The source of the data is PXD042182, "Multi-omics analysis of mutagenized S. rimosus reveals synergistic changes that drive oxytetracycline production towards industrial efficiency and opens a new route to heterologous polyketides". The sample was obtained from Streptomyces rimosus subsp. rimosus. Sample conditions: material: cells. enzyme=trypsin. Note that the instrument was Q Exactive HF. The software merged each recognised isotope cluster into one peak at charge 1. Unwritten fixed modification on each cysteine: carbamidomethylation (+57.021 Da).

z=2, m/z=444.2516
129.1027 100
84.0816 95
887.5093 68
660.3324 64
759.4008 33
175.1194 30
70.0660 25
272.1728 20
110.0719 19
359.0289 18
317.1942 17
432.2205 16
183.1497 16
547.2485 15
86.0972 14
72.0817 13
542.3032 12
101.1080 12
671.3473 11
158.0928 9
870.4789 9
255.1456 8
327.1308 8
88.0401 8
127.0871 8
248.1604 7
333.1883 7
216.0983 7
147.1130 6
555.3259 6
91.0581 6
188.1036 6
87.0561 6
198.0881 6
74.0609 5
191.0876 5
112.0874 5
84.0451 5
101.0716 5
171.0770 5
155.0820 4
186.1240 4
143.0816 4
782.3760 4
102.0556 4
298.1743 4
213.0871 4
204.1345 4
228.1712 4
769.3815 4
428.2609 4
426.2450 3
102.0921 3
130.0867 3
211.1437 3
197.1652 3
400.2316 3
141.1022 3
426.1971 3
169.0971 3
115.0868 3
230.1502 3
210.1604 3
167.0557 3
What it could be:
* KVLDDAAR	almost certain
Mods: none | Monoisotopic mass: 886.4872 Da | Precursor mass error: +1.6 ppm | Measured neutral mass: 886.489 Da | Order taken from the database: none
Peak assignments: 84.0816 is K-NH3 immonium | 660.3324 is y6 | 759.4008 is y7 | 175.1194 is y1 | 317.1942 is y3 | 432.2205 is y4 | 547.2485 is y5 | 86.0972 is L/I immonium | 72.0817 is V immonium | 101.1080 is a1 | 158.0928 is y1-NH3 | 88.0401 is D immonium | 112.0874 is R-NH3 immonium | 228.1712 is b2 | 211.1437 is b2-NH3 | 210.1604 is b2-H2O